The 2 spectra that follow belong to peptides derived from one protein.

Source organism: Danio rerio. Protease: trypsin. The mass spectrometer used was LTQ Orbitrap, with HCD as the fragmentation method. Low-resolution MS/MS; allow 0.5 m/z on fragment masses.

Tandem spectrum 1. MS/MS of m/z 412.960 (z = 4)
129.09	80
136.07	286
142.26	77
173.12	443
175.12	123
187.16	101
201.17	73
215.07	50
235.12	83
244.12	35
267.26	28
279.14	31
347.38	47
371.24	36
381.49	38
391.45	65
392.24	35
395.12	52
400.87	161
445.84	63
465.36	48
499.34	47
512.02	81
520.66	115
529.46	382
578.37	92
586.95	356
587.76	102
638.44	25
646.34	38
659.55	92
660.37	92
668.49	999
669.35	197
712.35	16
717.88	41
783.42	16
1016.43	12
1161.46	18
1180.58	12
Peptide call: ITVYDQEHFQGRR (prob. 99%)
Fragment matches:
129.09	80 (unassigned)
136.07	286 (immonium Y)
142.26	77 (unassigned)
173.12	443 (unassigned)
175.12	123 (y1)
187.16	101 (a2)
201.17	73 (unassigned)
215.07	50 (b2)
235.12	83 (unassigned)
244.12	35 (unassigned)
267.26	28 (unassigned)
279.14	31 (unassigned)
347.38	47 (unassigned)
371.24	36 (y3-NH3)
381.49	38 (unassigned)
391.45	65 (unassigned)
392.24	35 (unassigned)
395.12	52 (unassigned)
400.87	161 (y6 2+)
445.84	63 (unassigned)
465.36	48 (y7 2+)
499.34	47 (y4-NH3)
512.02	81 (unassigned)
520.66	115 (y8-H2O 2+ or y8-NH3 2+)
529.46	382 (y8 2+)
578.37	92 (unassigned)
586.95	356 (y9 2+)
587.76	102 (unassigned)
638.44	25 (unassigned)
646.34	38 (y5-NH3)
659.55	92 (y10-H2O 2+ or b11 2+)
660.37	92 (unassigned)
668.49	999 (y10 2+)
669.35	197 (unassigned)
712.35	16 (unassigned)
717.88	41 (y11 2+)
783.42	16 (unassigned)
1016.43	12 (unassigned)
1161.46	18 (unassigned)
1180.58	12 (unassigned)

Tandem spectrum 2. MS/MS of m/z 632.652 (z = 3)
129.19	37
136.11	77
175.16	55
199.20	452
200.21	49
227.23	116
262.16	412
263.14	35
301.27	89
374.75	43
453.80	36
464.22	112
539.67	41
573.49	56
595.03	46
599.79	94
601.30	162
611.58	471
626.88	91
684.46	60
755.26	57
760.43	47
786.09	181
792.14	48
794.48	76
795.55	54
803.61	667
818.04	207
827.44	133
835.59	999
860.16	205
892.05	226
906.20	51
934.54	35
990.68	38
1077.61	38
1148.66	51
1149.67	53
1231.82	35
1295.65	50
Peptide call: LISFRPIYSAM[Oxidation]HSDSR (prob. 99%)
Fragment matches:
129.19	37 (unassigned)
136.11	77 (immonium Y)
175.16	55 (y1)
199.20	452 (a2)
200.21	49 (unassigned)
227.23	116 (b2)
262.16	412 (y2)
263.14	35 (unassigned)
301.27	89 (y5 2+)
374.75	43 (y6 2+)
453.80	36 (y8 2+)
464.22	112 (y4)
539.67	41 (unassigned)
573.49	56 (unassigned)
595.03	46 (y15 3+)
599.79	94 (unassigned)
601.30	162 (y5)
611.58	471 (unassigned)
626.88	91 (precursor-H2O 3+)
684.46	60 (unassigned)
755.26	57 (unassigned)
760.43	47 (b13 2+)
786.09	181 (unassigned)
792.14	48 (y13 2+)
794.48	76 (unassigned)
795.55	54 (unassigned)
803.61	667 (unassigned)
818.04	207 (b14 2+)
827.44	133 (b7)
835.59	999 (y14 2+)
860.16	205 (unassigned)
892.05	226 (y15 2+)
906.20	51 (unassigned)
934.54	35 (unassigned)
990.68	38 (b8)
1077.61	38 (b9)
1148.66	51 (b10)
1149.67	53 (unassigned)
1231.82	35 (unassigned)
1295.65	50 (b11)

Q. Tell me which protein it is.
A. Crystallin, beta A1b (cryba1b, Q6DGY4).

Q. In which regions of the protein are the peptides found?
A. ITVYDQEHFQGRR (16-28), LISFRPIYSAMHSDSR (93-108).

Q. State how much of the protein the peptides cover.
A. 29 of its 198 residues (15%).